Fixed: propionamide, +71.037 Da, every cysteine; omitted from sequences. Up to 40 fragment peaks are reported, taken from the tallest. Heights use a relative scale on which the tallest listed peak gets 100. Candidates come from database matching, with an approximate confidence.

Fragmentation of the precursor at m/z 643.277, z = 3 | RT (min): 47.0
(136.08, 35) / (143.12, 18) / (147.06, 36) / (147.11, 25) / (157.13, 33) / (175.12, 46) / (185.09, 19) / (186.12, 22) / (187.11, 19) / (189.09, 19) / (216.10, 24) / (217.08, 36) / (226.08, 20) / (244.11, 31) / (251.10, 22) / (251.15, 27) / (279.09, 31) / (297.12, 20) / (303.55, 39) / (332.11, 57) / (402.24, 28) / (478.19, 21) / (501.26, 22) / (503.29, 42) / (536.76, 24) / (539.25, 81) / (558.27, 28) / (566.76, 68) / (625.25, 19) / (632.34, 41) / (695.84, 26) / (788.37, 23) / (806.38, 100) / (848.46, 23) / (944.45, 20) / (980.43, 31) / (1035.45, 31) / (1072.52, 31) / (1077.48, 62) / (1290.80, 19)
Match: TDDYLDQPCCETINR
Confidence: 99%
Elemental formula: C78H122N22O31S2
Monoisotopic mass: 1926.8088 Da
Share of listed intensity explained: 49%
Bonds covered: 9 of 14
Protein: Rab GDP dissociation inhibitor beta (GDI2, P50397)
Position in protein: 194-208
Species: Bos taurus
Order not fixed by the main ion series: T1-D2, Y4-Q7, I13-N14
Assignments: 136.08: Y immonium, 175.12: y_1, 189.09: a_2, 217.08: b_2, 251.10: int(DY-CO), 279.09: int(DY), 332.11: b_3, 402.24: y_3, 503.29: y_4, 539.25: y_8²⁺, 632.34: y_5, 788.37: y_6-H2O, 806.38: y_6, 980.43: y_7, 1077.48: y_8

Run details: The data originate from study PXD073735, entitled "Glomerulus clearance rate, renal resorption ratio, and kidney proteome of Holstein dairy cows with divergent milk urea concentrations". organism=Bos taurus. Kidney cortex and medulla powder was lysed, separated by SDS-PAGE, and each lane cut into 10 slices for in-gel trypsin digestion. Peptides were run on EASY-nLC 1200 C18 nanoLC with a Q Exactive HF Orbitrap; slice data merged per animal. Conditions of this sample: strain: German Holstein; material: kidney cortex and medulla; medium: total mixed ration, 15% crude protein. Cleavage enzyme: trypsin. The mass spectrometer was Q Exactive HF.